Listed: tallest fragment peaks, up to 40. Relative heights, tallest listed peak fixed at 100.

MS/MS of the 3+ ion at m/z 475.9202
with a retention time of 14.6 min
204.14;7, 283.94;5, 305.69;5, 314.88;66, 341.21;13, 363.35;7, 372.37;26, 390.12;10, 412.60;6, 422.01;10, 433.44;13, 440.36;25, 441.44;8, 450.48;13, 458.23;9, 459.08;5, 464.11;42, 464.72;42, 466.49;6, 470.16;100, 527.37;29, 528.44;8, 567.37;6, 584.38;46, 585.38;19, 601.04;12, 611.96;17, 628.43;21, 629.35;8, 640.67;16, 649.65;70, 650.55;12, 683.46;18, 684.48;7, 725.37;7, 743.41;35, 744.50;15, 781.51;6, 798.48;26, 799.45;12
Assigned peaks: 204.14: y2, 341.21: y3, 440.36: y4, 527.37: y5, 628.43: y6, 314.88: y6++, 743.41: y7, 372.37: y7++, 422.01: y8++, 601.04: y11++, 649.65: y12++, 433.44: y12+++, 584.38: b5, 683.46: b6, 798.48: b7, 450.48: b8++, 611.96: b11++, 305.69: y6-H2O++, 725.37: y7-H2O, 363.35: y7-H2O++, 567.37: b5-NH3, 781.51: b7-NH3, 640.67: b12++ or y12-H2O++, 470.16: precursor-H2O+++, 441.44: y4 13C, 528.44: y5 13C, 585.38: b5 13C, 629.35: y6 13C, 684.48: b6 13C, 744.50: y7 13C, 799.45: b7 13C
Matches: {"KPWTAVDTSVHGK": 0.99}
Modified residues: none | Chemical formula: C64H100N18O19 | Calculated mass: 1424.7412 Da | Error: -1.7 ppm | Share of listed intensity explained: 83% | Cleavages seen: 9 of 12 | Order not shown by the fragments: W3-A5, G12-K13

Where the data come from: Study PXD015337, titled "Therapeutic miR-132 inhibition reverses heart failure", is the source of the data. Organism(s): Rattus norvegicus. Cleaved with trypsin. Instrument for these spectra: Orbitrap Fusion Lumos. Fragment masses are of low resolution, good to about 0.5 m/z.